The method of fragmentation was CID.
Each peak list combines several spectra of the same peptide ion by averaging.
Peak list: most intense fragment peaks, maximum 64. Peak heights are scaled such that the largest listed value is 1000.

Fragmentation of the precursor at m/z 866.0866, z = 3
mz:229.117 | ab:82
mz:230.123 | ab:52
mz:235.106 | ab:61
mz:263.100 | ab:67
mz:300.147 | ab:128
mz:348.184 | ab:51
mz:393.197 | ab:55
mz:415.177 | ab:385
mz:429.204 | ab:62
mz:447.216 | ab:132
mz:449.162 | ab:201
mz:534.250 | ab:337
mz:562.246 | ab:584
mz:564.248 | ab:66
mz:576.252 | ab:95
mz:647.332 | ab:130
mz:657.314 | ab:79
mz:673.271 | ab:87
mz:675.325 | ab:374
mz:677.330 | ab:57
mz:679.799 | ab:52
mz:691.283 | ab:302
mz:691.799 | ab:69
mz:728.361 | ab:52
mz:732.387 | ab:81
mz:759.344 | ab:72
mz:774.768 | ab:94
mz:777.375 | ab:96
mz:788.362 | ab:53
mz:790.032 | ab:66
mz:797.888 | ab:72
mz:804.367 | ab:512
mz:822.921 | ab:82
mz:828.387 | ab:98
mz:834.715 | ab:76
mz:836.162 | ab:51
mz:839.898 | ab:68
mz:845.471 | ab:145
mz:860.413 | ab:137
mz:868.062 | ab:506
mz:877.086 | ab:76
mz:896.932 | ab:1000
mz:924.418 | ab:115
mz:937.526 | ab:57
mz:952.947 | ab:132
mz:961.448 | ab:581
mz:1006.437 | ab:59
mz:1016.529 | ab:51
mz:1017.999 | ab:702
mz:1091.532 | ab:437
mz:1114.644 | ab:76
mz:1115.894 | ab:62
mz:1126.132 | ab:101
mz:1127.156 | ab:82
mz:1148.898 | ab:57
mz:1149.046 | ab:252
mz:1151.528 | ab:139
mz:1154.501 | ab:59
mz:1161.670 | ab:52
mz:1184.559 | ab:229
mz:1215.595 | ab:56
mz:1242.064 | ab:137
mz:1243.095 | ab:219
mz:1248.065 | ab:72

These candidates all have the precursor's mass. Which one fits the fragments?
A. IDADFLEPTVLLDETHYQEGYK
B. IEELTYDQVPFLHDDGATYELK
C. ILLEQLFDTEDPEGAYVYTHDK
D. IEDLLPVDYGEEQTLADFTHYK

Candidate A.

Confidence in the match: very high
Annotated peaks:
b2	229.117
internal-DF-CO	235.106
internal-DF	263.100
b3	300.147
b4	415.177
internal-ADFL	447.216
internal-DADF	449.162
a5	534.250
b5	562.246
a6	647.332
b6-H2O	657.314
b6	675.325
y11(2+)	691.799
y20(3+)	790.032
y13(2+)	797.888
b7	804.367
y21(3+)	828.387
y14-NH3(2+)	839.898
p-NH3(3+)	860.413
y15(2+)	896.932
y7	924.418
y16-NH3(2+)	952.947
y16(2+)	961.448
y17(2+)	1017.999
y18(2+)	1091.532
y19(2+)	1149.046
y9	1154.501
y20(2+)	1184.559
y21(2+)	1242.064